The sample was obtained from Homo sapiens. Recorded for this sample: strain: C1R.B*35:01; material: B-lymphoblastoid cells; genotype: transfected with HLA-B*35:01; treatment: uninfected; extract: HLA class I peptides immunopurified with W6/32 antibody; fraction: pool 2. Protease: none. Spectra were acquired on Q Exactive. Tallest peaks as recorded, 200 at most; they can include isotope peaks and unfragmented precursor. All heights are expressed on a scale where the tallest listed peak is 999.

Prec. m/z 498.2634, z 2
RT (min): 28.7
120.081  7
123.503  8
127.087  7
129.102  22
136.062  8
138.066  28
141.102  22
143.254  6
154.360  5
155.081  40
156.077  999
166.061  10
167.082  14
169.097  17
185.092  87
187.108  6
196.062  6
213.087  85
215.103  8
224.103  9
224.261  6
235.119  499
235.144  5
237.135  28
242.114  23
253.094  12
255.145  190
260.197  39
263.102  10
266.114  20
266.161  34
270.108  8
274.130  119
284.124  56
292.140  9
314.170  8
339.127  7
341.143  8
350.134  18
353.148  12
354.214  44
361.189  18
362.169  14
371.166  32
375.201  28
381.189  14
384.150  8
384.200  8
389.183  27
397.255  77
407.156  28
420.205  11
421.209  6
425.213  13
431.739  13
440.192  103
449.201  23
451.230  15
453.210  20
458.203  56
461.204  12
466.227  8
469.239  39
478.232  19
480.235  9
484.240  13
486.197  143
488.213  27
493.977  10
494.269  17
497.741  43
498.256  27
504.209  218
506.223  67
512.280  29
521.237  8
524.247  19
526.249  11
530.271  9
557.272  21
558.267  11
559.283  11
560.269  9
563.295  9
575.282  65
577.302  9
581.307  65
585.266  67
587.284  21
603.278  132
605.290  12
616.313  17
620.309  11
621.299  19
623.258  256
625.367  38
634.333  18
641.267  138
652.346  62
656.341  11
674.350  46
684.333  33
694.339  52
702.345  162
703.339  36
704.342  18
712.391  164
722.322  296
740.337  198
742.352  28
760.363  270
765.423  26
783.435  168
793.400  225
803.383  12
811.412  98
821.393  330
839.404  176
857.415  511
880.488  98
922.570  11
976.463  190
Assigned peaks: 260.197: y2, 397.255: y3, 512.280: y4, 625.367: y5, 783.435: y7, 880.488: y8, 213.087: b2, 284.124: b3, 484.240: b5, 494.269: y4-18, 765.423: y7-18, 431.739: y8-18^2, 266.114: b3-18, 353.148: b4-18, 466.227: b5-18, 185.092: a2
Likeliest peptide: DPASLDHKL (90%)
Elemental formula: C43H70N12O15 | Intensity explained: 10% | Bonds covered: 7 of 8 | Species: Homo sapiens | Measured neutral mass: 994.512 Da | Order taken from the database: K8-L9
Likely co-fragmented peptide: HPGSFDVVH [z=2] - 156.077: y1, 235.119: b2, 255.145: y2, 292.140: b3, 354.214: y3, 469.239: y4, 616.313: y5, 641.267: b6, 703.339: y6, 740.337: b7, 760.363: y7, 839.404: b8, 857.415: y8